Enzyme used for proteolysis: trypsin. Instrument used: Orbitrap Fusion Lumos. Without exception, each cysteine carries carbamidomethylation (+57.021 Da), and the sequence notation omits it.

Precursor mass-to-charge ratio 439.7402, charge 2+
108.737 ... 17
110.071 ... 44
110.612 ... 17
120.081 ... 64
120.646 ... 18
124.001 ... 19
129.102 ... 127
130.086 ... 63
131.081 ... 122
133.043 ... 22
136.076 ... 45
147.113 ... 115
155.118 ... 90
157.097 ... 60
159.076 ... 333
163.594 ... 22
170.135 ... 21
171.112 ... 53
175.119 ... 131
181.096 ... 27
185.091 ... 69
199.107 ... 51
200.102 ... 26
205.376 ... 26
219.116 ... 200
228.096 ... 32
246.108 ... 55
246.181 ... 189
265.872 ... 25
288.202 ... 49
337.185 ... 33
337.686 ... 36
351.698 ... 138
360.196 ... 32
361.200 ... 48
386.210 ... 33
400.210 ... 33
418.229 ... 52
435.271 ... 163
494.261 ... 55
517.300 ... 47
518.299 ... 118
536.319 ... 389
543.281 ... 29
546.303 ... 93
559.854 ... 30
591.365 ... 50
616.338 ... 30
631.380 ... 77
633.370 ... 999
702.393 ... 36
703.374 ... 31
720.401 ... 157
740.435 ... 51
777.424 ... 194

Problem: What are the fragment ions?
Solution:
y_1+ +R 175.119
y_2+ +I 288.202
y_3+ +F 435.271
y_4+ +T 536.319
y_5+ +P 633.370
y_6+ +S 720.401
y_7+ +G 777.424
b_2+ +TG 159.076
b_3+ +S 246.108
y_5-NH3+ 616.338
y_6-H2O+ 702.393
y_6-NH3+ 703.374
y_6-H2O++ 351.698
b_3-H2O+ 228.096
a_2+ 131.081
internal SP-CO 157.097
internal PT-CO 171.112
internal PT-H2O 181.096
internal SP 185.091
internal PT 199.107
F immonium 120.081

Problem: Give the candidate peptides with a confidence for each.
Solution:
- TGSPTFIR 99%

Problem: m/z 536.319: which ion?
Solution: m/z 536.319 is assigned as y_4+, that is, the last 4 residues (TFIR), charge 1+.

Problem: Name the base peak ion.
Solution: m/z 633.370, ion y_5+, the last 5 residues (PTFIR), charge 1+.

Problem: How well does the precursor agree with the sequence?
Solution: Against the calculated m/z of 439.7402, the error is +0.1 ppm.

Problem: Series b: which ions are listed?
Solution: b2 and b3.